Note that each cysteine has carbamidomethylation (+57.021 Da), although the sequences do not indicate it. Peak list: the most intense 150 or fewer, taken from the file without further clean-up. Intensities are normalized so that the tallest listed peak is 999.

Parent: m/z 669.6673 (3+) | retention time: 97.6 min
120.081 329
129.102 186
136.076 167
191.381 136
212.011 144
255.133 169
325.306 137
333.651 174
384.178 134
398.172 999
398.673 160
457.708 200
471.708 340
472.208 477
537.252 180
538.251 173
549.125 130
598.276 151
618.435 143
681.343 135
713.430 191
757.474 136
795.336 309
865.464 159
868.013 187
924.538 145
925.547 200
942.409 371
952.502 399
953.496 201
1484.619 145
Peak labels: 681.34 [y5] | 865.46 [y7] | 952.50 [y8] | 537.25 [b5] | 333.65 [b6(2+)] | 795.34 [b7] | 398.17 [b7(2+)] | 942.41 [b8] | 471.71 [b8(2+)] | 129.10 [y1-H2O] | 598.28 [b11-H2O(2+)] | 120.08 [immonium F] | 136.08 [immonium Y] | 398.67 [b7(2+) isotope]
Matches:
1. AGRDHEEFISALEEYIK, 0.90
Modified residues: none
Calculated monoisotopic mass: 2005.9745 Da
Protein's organism: Trichoplusia ni
Neutral mass: 2005.980 Da
Residues the ladder does not order: A1-H5, A11-L12, E13-K17

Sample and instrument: Material from Trichoplusia ni was analysed. Experimental condition: strain: High Five cells; material: purified recombinant human UBR4/KCMF1/CALM1 complex with copurified insect proteins; extract: HisTrap affinity and size-exclusion purification. The enzyme used for digestion was trypsin. The spectra come from Orbitrap Exploris 480, and fragmentation was by HCD.